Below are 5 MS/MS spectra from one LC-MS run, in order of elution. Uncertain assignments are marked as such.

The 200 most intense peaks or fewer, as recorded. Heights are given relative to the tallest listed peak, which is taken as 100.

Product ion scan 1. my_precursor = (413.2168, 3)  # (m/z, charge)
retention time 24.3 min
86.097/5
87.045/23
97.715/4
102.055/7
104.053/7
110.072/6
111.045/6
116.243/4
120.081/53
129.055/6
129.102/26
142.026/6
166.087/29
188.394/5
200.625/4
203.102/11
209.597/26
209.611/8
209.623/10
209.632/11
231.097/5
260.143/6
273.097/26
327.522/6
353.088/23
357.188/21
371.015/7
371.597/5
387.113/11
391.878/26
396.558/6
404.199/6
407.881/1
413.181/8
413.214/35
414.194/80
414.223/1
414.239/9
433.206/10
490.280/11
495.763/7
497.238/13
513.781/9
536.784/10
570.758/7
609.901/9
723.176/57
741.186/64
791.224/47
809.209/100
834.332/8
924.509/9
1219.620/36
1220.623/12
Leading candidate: unknown

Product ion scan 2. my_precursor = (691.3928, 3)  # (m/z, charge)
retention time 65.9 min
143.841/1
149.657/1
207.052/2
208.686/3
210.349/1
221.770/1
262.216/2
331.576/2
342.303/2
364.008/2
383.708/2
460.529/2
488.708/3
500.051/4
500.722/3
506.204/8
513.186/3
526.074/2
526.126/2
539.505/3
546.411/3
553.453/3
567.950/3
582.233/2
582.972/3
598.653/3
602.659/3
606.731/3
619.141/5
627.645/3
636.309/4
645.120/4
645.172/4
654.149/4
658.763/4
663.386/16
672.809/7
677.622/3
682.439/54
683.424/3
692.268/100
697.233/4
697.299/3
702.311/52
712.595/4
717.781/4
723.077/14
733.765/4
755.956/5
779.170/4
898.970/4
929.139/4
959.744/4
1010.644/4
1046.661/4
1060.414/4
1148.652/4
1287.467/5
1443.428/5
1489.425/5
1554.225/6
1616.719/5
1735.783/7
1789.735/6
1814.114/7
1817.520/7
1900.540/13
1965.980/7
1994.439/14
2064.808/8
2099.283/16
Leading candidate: not identified

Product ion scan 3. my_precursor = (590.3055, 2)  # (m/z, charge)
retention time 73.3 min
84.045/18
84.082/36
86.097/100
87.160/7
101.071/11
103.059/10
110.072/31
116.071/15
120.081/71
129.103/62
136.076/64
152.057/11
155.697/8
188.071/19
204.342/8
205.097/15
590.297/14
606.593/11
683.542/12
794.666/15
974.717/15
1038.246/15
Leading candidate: no reliable match

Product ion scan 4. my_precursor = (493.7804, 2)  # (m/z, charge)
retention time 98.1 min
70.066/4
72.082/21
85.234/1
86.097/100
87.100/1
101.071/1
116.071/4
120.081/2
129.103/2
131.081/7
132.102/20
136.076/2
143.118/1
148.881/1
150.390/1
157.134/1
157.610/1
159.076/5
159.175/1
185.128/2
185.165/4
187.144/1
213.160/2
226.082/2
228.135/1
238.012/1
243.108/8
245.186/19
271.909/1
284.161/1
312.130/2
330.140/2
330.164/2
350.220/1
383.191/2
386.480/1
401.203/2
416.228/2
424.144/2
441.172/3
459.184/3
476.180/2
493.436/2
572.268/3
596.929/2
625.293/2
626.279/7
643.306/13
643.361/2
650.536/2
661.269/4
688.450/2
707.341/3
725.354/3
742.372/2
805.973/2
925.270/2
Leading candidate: NQSELAVLL, probability 0.98
Chemical formula: C43H75N11O15; Precursor mass error: +1.9 ppm; Species: Homo sapiens; Order taken from the database: N1-Q2
Interpreted peaks:
132.102 → y1+
245.186 → y2+
243.108 → b2+
330.140 → b3+
459.184 → b4+
572.268 → b5+
643.306 → b6+
742.372 → b7+
226.082 → b2-NH3+
312.130 → b3-H2O+
441.172 → b4-H2O+
625.293 → b6-H2O+
626.279 → b6-NH3+
725.354 → b7-NH3+
157.134 → int LA-CO
185.128 → int LA
185.165 → int VL-CO
213.160 → int VL
330.164 → int SEL
401.203 → int SELA
72.082 → imm. V
86.097 → imm. L/I
101.071 → imm. Q
87.100 → imm. L/I isotope

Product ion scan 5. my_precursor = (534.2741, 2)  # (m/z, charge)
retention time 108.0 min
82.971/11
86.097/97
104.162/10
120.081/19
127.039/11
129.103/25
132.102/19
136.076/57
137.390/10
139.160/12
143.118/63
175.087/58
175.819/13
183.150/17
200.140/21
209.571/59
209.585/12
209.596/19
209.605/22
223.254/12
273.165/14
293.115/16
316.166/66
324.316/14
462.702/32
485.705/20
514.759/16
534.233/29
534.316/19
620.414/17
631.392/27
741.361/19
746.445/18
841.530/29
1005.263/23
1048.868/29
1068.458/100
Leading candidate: unknown

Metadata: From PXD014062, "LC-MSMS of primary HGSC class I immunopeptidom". The sample analysed here came from Homo sapiens. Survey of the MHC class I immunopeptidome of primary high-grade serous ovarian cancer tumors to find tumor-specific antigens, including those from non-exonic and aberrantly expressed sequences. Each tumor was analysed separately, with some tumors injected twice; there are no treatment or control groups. Sample details: material: ovarian tumor tissue; clinical group: high-grade serous ovarian carcinoma; extract: MHC class I immunoprecipitated peptides (W6/32). No protease was used to prepare these peptides. The mass spectrometer was Q Exactive HF.